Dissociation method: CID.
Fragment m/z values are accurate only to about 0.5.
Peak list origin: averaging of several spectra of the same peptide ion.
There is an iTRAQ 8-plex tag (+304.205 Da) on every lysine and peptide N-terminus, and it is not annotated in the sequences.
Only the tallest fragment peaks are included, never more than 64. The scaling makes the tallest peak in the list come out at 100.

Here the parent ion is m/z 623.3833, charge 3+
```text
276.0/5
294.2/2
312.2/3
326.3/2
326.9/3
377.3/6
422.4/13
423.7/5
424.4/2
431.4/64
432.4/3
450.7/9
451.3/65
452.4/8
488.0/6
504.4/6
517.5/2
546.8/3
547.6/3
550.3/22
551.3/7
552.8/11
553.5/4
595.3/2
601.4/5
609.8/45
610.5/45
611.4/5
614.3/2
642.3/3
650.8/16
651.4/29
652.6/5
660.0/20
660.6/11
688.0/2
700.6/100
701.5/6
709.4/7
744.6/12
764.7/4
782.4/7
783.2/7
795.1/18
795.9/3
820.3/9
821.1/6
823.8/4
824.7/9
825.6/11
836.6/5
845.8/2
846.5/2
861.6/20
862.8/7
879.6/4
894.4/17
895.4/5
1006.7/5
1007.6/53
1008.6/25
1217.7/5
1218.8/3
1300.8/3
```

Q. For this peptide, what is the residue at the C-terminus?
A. K = lysine.

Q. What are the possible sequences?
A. VIDFDLPITVK
Conf.: firm

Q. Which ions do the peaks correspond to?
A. 451.3 y1, 550.3 y2, 651.4 y3, 326.3 y3^2, 861.6 y5, 431.4 y5^2, 488.0 y6^2, 894.4 b5, 1007.6 b6, 504.4 b6^2, 552.8 b7^2, 1217.7 b8, 609.8 b8^2, 660.0 b9^2, 709.4 b10^2, 422.4 y5-H2O^2, 1300.8 b9-H2O, 650.8 b9-H2O^2, 700.6 b10-H2O^2, 452.4 y1+i, 551.3 y2+i, 652.6 y3+i, 862.8 y5+i, 895.4 b5+i, 1008.6 b6+i

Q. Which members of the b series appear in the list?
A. b5, b6, b7, b8, b9 and b10.

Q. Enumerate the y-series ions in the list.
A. y1, y2, y3, y5 and y6.